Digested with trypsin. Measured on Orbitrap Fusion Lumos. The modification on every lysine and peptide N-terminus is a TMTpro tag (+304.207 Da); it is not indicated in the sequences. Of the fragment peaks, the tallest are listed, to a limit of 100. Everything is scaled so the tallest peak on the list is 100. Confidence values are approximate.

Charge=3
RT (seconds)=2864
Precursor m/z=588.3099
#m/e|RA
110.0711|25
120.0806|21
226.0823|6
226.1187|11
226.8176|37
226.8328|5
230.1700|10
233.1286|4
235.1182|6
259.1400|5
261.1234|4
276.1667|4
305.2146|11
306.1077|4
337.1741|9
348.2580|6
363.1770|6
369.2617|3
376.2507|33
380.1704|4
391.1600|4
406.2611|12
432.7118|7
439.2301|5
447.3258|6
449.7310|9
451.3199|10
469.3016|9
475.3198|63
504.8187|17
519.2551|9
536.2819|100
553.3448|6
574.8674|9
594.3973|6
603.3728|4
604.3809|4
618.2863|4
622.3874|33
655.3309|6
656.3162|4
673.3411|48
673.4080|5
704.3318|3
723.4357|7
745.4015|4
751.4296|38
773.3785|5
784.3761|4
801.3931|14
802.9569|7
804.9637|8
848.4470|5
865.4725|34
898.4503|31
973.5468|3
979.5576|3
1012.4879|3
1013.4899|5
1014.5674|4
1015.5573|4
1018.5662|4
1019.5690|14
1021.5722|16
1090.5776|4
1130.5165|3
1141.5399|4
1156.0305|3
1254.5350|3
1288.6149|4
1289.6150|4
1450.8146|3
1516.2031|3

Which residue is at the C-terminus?
It is arginine (R).

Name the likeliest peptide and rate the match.
1. AVFENPQHPYTR: 0.99

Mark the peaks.
y2 = 276.1667 | y3 = 439.2301 | y4 = 536.2819 | y5 = 673.3411 | y5²⁺ = 337.1741 | y6 = 801.3931 | y7 = 898.4503 | y7²⁺ = 449.7310 | y8 = 1012.4879 | y9 = 1141.5399 | y10 = 1288.6149 | b1 = 376.2507 | b2 = 475.3198 | b3 = 622.3874 | b4 = 751.4296 | b5 = 865.4725 | b7 = 1090.5776 | y2-NH3 = 259.1400 | y4-NH3 = 519.2551 | y5-H2O = 655.3309 | y5-NH3 = 656.3162 | y6-NH3 = 784.3761 | b3-H2O = 604.3809 | b5-NH3 = 848.4470 | a1 = 348.2580 | a2 = 447.3258 | a3 = 594.3973 | a4 = 723.4357 | internal-PQ = 226.1187 | internal-PY-CO = 233.1286 | internal-HP = 235.1182 | internal-PY = 261.1234 | internal-PQH = 363.1770 | internal-FEN = 391.1600 | immonium H = 110.0711 | immonium F = 120.0806 | tag ion = 305.2146 | y10 iso1 = 1289.6150

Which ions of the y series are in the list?
y2, y3, y4, y5, y6, y7, y8, y9 and y10.

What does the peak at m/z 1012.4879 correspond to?
The ion y8 accounts for m/z 1012.4879: the last 8 residues (NPQHPYTR), charge 1+.